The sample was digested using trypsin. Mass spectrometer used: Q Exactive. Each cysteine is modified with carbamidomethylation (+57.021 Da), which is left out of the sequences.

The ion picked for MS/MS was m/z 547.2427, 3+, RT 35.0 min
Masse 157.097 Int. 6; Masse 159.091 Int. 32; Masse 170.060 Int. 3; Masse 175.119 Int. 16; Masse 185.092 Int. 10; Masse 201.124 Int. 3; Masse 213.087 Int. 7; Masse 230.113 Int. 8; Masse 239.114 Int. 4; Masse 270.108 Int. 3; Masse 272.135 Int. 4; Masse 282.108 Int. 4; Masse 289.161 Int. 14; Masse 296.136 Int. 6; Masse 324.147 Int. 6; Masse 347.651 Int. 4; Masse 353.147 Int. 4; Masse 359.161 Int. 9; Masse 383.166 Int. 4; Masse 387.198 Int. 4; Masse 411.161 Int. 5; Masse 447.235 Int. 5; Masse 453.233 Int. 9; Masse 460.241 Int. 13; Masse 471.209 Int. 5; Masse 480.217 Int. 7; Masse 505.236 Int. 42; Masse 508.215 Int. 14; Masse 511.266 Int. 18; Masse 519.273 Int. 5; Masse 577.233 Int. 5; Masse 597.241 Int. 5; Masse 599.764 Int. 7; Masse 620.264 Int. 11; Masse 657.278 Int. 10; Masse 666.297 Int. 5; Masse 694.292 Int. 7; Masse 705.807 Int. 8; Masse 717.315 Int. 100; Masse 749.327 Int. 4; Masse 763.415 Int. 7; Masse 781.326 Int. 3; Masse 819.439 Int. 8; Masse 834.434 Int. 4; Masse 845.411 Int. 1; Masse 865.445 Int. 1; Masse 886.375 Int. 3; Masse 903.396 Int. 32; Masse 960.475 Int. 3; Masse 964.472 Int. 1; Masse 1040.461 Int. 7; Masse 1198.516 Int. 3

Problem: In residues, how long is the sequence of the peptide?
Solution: A total of 15 residues.

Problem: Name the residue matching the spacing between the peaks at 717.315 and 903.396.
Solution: The spacing of 186.081 matches tryptophan (W), whose residue mass is 186.079.

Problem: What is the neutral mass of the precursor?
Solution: 1638.706 Da = 3 × (m/z − 1.00728).

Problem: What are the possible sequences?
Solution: AASPDGTHWPDSENR
Confidence: 99%

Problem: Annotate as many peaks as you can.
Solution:
int. SP-CO	157.097
immonium W	159.091
y_1	175.119
int. SP	185.092
int. PD	213.087
b_3	230.113
int. TH	239.114
int. PDG	270.108
y_2-NH3	272.135
y_2	289.161
int. GTH	296.136
int. HW	324.147
y_6(2+)	359.161
int. DGTH	411.161
y_4	505.236
int. PDGTH	508.215
y_10(2+)	599.764
y_5	620.264
y_11(2+)	657.278
int. PDGTHW	694.292
y_12(2+)	705.807
y_6	717.315
y_13(2+)	749.327
y_7-NH3	886.375
y_7	903.396
y_8	1040.461
y_10	1198.516